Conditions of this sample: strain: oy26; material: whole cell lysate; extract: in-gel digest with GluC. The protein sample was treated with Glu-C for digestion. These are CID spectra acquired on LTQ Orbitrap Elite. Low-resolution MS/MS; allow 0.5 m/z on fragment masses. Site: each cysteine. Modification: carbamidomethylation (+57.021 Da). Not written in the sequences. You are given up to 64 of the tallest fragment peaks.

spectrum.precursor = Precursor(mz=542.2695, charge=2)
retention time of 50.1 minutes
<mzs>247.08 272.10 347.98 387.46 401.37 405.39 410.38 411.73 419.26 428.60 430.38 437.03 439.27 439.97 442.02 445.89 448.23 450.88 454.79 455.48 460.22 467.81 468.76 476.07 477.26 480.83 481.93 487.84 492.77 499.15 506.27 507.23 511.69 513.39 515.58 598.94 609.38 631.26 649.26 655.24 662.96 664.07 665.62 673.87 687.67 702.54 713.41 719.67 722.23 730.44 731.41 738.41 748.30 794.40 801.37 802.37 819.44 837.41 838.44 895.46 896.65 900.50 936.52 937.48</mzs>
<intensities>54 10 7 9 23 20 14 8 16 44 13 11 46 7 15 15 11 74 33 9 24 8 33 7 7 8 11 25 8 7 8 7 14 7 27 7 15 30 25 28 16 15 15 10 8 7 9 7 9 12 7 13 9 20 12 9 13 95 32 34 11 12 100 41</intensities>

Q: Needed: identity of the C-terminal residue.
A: Glutamate, E.

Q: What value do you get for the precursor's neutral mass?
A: 1082.524 Da, the result of (m/z minus 1.00728) times 2.

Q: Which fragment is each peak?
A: y2+ 247.08, y5+ 631.26, y6+ 794.40, y7+ 895.46, y7++ 448.23, b5+ 609.38, b6+ 738.41, b7+ 837.41, b8+ 936.52, b8++ 468.76, b3-H2O+ 272.10, b7-H2O+ 819.44, b7+ iso1 838.44, y7+ iso1 896.65, b8+ iso1 937.48

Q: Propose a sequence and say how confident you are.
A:
* STTYREVVE (99%)

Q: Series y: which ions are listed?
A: y2, y5, y6 and y7.